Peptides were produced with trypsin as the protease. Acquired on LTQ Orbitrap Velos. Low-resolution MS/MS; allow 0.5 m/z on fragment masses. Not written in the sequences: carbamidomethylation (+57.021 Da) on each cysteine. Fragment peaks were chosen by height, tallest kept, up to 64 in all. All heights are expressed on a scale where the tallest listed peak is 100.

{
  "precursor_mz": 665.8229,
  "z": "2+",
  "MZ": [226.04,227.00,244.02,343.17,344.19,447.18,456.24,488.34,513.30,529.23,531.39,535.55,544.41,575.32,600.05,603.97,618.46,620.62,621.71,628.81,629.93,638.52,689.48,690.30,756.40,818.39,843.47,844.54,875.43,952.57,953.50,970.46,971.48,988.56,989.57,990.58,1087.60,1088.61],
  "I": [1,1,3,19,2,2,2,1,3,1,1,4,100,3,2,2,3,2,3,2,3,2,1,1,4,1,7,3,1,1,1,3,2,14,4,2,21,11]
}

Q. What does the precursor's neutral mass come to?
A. 1329.631 Da, obtained as 2 × (m/z − 1.00728).

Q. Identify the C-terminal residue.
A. Arginine, R.

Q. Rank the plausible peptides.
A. {"DQPFSDQGLPAR": 0.99}

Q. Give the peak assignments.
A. 244.02 [b2], 343.17 [y3], 513.30 [y5], 535.55 [y10-H2O++], 544.41 [y10++], 575.32 [b5], 756.40 [y7], 818.39 [b7], 843.47 [y8], 844.54 [y8 isotope], 875.43 [b8], 970.46 [b9-H2O], 988.56 [b9], 989.57 [b9 isotope], 1087.60 [y10], 1088.61 [y10 isotope]

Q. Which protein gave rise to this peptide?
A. Uncharacterized protein (D5086_016272, A0ACC4BUA3), residues 3095 to 3106 (not unique: other genes encoding it, 1).

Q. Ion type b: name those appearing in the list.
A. b2, b5, b7, b8 and b9.

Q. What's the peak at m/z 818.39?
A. Assignment for m/z 818.39: b7, i.e. the first 7 residues (DQPFSDQ), charge 1+.